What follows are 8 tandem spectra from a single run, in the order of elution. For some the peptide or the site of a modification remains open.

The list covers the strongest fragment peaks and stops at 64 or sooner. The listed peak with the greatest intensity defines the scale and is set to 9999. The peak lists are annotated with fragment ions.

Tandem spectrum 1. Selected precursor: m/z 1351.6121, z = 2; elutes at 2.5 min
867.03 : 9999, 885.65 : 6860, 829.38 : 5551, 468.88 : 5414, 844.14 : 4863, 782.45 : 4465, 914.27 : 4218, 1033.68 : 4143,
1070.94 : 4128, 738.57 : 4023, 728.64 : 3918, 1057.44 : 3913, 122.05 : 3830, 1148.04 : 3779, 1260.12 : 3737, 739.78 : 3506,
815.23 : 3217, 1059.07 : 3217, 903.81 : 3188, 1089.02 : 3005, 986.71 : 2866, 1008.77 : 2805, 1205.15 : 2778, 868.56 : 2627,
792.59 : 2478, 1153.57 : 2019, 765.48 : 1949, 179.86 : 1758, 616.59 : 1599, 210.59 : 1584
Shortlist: no confident match
Neutral mass: 2701.210 Da

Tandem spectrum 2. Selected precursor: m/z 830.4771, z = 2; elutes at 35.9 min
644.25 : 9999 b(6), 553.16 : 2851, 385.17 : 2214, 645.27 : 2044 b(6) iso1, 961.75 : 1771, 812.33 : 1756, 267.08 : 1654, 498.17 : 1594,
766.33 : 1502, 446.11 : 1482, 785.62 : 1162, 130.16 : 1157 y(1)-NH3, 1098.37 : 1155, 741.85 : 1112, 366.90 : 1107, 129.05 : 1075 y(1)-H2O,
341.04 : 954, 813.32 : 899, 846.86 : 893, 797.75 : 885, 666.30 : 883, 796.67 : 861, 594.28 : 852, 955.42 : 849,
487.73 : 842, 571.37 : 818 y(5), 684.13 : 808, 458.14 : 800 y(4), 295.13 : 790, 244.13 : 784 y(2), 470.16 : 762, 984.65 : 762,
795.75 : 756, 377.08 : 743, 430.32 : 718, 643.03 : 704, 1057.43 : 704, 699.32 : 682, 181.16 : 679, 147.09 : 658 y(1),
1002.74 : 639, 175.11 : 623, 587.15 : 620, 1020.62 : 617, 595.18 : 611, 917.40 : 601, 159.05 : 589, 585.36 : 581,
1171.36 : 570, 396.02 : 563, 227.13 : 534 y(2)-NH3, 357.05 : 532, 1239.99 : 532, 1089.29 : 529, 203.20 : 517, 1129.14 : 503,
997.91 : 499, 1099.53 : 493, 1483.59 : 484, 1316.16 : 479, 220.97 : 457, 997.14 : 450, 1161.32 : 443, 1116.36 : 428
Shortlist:
1. GKQKDSFQGILTIPK, 75%
2. EGREVLQLLEKAFK, 5%
3. none of these, 20%
The fragments do not clearly separate these candidates.
Neutral mass: 1658.940 Da

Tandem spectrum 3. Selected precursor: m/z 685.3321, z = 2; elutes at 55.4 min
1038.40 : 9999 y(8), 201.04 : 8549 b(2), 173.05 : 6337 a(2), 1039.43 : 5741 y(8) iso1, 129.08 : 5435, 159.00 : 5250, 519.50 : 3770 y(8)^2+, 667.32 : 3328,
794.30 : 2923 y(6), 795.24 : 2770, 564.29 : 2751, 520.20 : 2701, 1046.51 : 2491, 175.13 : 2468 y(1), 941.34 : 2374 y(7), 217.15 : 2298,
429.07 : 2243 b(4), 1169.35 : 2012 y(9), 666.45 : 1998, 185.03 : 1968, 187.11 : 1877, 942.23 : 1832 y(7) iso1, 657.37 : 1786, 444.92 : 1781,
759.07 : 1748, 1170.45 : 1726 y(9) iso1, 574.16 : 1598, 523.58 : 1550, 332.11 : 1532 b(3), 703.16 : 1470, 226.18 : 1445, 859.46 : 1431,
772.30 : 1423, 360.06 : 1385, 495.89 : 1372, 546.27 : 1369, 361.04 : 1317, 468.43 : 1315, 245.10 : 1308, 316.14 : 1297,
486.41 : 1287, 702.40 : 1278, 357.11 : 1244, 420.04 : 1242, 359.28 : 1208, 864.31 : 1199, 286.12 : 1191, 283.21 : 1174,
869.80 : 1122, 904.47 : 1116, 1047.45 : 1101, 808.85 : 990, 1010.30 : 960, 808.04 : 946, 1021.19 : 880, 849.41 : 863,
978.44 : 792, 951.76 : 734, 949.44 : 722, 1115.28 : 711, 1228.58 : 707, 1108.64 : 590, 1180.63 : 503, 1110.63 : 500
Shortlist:
1. TVMPFSQEFQR, 75%
2. none of these, 25%
Neutral mass: 1368.650 Da

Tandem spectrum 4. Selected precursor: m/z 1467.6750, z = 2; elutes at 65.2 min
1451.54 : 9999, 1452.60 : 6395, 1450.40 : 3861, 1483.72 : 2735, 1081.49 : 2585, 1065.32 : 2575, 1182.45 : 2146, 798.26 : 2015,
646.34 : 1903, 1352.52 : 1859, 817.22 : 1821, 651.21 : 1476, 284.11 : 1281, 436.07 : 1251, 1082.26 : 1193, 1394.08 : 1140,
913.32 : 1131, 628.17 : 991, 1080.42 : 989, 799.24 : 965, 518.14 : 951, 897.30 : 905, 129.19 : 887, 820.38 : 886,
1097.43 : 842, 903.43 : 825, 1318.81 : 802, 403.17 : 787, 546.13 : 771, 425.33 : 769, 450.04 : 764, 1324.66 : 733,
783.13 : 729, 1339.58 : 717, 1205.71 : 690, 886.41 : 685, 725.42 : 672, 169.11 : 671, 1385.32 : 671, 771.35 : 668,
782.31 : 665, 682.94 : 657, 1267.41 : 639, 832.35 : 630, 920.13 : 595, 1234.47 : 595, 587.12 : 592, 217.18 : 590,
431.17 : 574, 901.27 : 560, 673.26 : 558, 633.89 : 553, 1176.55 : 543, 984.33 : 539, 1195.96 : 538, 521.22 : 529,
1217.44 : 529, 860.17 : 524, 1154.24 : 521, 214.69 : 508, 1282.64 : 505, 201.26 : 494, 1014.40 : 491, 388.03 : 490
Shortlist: no peptide assigned
Neutral mass: 2933.335 Da

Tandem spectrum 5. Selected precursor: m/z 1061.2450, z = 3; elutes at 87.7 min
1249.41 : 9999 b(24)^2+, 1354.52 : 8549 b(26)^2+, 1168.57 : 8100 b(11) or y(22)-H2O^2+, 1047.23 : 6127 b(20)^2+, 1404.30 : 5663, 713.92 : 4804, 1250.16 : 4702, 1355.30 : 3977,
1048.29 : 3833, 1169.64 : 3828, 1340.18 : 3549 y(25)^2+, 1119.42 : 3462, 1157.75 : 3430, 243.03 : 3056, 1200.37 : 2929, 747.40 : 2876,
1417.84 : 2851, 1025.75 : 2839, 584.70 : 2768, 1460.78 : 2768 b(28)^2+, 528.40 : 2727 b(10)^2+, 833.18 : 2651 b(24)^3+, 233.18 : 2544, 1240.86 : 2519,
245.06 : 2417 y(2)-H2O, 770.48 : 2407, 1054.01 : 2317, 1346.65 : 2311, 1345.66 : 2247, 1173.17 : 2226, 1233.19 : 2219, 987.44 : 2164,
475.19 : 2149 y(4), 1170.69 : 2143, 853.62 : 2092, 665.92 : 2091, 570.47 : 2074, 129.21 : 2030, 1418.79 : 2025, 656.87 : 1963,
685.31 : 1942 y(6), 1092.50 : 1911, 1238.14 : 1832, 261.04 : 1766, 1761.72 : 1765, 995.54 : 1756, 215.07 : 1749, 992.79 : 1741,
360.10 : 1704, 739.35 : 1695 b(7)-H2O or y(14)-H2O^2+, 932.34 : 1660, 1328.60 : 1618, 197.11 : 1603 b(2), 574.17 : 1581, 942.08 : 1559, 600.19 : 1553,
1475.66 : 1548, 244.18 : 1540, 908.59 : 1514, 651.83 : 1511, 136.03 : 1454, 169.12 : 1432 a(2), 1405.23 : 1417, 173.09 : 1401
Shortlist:
1. VPLPPRPANLLPPLNPTHPASTSEPIVLED, 90%
Neutral mass: 3180.713 Da

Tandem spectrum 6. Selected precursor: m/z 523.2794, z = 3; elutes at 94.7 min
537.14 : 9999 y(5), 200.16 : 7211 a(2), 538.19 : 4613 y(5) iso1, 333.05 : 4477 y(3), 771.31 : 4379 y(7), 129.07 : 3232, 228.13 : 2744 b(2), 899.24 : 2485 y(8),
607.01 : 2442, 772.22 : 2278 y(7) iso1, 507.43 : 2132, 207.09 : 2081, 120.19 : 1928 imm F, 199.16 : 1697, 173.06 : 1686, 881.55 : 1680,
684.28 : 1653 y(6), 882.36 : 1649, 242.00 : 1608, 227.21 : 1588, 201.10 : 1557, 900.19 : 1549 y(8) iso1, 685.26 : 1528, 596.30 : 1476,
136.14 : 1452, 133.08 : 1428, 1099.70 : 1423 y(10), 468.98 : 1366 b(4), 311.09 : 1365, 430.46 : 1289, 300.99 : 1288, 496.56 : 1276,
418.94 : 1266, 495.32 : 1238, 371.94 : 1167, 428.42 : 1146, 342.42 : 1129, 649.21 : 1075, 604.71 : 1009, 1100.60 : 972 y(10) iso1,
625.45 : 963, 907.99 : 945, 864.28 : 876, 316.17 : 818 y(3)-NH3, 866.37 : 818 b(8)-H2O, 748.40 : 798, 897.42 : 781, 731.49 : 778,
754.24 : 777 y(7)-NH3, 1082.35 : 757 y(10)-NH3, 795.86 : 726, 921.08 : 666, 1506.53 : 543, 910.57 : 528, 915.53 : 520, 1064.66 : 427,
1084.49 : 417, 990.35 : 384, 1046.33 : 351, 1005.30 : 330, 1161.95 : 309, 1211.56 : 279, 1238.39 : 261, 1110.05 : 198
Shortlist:
1. NLLQSLQSFGFGTR, 95%
Neutral mass: 1566.816 Da

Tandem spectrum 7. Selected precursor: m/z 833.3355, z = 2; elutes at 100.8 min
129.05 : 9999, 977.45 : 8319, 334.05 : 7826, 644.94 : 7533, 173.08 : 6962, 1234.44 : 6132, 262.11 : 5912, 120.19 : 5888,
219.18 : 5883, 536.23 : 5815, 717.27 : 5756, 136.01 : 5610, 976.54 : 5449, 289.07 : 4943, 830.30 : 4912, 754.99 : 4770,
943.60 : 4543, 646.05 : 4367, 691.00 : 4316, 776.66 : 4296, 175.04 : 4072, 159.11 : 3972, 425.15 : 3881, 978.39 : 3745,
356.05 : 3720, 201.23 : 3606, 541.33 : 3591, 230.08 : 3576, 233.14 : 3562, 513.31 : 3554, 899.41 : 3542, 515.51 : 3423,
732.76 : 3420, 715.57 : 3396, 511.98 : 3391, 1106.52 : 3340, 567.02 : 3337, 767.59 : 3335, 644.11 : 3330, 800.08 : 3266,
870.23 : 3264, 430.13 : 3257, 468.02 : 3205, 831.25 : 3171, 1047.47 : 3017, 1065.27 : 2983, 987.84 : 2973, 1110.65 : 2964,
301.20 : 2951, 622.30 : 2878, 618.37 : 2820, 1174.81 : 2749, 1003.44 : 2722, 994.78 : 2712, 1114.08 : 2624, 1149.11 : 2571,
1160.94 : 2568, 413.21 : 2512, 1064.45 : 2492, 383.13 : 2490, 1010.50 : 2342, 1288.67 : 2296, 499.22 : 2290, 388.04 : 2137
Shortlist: no peptide assigned
Neutral mass: 1664.656 Da

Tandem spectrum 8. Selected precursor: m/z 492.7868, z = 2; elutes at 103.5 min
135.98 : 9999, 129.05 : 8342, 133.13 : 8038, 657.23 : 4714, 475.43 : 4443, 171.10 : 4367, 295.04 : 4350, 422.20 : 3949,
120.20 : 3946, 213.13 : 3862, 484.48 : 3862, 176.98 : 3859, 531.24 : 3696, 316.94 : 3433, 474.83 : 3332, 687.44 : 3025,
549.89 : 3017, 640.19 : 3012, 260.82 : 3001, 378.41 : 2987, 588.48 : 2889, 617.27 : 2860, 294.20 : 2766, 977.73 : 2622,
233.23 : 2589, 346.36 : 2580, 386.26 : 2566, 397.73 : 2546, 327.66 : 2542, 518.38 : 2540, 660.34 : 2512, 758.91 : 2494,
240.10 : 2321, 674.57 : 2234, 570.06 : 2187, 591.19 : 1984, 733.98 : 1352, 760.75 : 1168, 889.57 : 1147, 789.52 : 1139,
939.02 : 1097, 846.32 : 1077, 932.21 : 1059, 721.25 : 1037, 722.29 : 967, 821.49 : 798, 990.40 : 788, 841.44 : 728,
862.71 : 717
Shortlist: no reliable match
Neutral mass: 983.559 Da

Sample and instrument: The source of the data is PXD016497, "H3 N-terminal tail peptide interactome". The sample was sourced from Xenopus laevis. Conditions of this sample: material: egg extract; extract: biotinylated H3.3 N-terminal tail peptide pull-down, streptavidin beads. The sample was digested using trypsin. Fragmentation by HCD; spectra measured on Orbitrap Fusion. Fragment tolerance: 0.5 m/z.